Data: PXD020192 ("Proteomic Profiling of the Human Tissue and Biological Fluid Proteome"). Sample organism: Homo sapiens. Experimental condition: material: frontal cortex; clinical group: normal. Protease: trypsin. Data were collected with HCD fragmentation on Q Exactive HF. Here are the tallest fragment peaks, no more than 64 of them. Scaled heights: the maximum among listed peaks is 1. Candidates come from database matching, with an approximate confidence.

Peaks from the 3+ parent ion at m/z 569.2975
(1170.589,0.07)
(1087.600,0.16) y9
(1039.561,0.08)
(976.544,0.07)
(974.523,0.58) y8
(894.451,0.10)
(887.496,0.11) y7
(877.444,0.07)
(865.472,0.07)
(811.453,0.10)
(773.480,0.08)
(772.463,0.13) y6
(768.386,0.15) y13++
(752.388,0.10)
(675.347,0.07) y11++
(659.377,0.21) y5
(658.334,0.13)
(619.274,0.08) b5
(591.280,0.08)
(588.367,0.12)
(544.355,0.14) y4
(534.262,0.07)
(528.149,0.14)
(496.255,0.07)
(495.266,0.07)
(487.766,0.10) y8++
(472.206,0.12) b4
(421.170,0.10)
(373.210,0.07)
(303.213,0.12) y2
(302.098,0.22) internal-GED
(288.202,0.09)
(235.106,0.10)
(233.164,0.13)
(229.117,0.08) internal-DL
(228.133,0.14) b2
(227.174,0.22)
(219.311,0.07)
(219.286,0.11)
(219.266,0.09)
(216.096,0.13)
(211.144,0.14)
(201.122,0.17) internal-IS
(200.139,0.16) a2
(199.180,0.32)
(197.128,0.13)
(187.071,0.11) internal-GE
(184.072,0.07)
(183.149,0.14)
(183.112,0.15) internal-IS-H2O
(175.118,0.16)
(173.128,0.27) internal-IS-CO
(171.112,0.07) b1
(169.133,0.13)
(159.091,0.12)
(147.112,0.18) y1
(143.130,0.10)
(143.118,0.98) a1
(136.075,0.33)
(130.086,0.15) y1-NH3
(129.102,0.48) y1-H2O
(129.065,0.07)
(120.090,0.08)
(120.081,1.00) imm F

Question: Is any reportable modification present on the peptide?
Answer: The answer is yes: carbamidomethylation on the N-terminus.

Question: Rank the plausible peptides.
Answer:
  [+57.0215]-IGEDFISDLDQLRK	90%